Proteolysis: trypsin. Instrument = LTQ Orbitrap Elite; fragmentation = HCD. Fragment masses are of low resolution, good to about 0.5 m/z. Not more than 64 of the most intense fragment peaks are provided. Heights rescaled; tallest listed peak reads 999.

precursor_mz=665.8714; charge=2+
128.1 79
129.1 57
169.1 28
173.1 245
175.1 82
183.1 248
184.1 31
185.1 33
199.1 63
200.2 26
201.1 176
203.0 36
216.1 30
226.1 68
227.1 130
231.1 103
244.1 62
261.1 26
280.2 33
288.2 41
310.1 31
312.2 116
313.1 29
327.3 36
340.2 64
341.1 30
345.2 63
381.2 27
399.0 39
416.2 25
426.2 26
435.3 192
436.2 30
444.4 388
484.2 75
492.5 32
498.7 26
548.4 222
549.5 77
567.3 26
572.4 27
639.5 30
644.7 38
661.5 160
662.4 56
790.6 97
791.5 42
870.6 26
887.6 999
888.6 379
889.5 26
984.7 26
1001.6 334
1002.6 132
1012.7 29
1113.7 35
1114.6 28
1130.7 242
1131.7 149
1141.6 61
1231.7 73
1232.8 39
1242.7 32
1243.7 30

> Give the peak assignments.
  175.1 y1
  288.2 y2
  435.3 y3
  548.4 y4
  661.5 y5
  790.6 y6
  887.6 y7
  1001.6 y8
  1130.7 y9
  1231.7 y10
  201.1 b2
  870.6 y7-NH3
  984.7 y8-NH3
  1113.7 y9-NH3
  183.1 b2-H2O
  312.2 b3-H2O
  426.2 b4-H2O
  173.1 a2
  444.4 y7++ or b4
  436.2 y3 13C
  549.5 y4 13C
  662.4 y5 13C
  791.5 y6 13C
  888.6 y7 13C
  1002.6 y8 13C
  1114.6 y9-NH3 13C
  1131.7 y9 13C
  1232.8 y10 13C

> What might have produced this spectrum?
#1 VTENPEILFLR (very high)

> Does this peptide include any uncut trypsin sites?
Missed cleavages: none.

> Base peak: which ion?
It is y7 at m/z 887.6: the last 7 residues (PEILFLR), charge 1+.

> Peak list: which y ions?
y1, y2, y3, y4, y5, y6, y7, y8, y9 and y10.

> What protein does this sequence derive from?
Methionine--tRNA ligase (metG, B8HZV7, Ruminiclostridium cellulolyticum), residues 499 to 509.